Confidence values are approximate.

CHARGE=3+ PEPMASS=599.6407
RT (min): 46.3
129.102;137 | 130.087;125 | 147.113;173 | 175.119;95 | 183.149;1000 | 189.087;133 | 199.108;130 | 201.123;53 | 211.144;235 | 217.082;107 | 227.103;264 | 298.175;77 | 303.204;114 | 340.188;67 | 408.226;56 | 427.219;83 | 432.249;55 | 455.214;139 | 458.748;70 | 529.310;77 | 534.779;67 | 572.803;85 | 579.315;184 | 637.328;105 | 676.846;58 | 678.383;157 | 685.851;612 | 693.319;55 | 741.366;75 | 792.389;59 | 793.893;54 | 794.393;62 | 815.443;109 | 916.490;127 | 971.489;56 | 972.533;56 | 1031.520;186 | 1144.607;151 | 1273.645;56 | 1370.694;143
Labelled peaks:
147.113: y1
303.204: y3
432.249: y4
579.315: y5
678.383: y6
815.443: y7
408.226: y7^2+
916.490: y8
458.748: y8^2+
1031.520: y9
1144.607: y10
572.803: y10^2+
1273.645: y11
637.328: y11^2+
1370.694: y12
685.851: y12^2+
793.893: y14^2+
211.144: b2
298.175: b3
427.219: b4
129.102: y1-H2O
130.087: y1-NH3
676.846: y12-H2O^2+
741.366: y13-H2O^2+
183.149: a2
189.087: internal-SE-CO
199.108: internal-EP-CO
201.123: internal-IS
217.082: internal-SE
227.103: internal-EP
340.188: internal-PEL
455.214: internal-PELD
693.319: internal-PELDTH
794.393: y14^2+ iso1
Call: PISEPELDTHVFEGVK - 99%
Mods: none; Chemical formula: C81H125N19O27; Backbone bonds with an ion: 13 of 15; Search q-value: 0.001; From protein: Uncharacterized protein (FRAAL0733, Q0RSQ4); Location: 30-45; Protein's organism: Frankia alni; Neutral mass: 1795.900 Da; Specificity: one end was not made by the enzyme

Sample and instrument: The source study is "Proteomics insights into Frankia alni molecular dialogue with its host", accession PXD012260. Organism(s): Frankia alni ACN14a. Experimental condition: strain: ACN14a. Proteins were digested with trypsin. The peptides were measured on Q Exactive.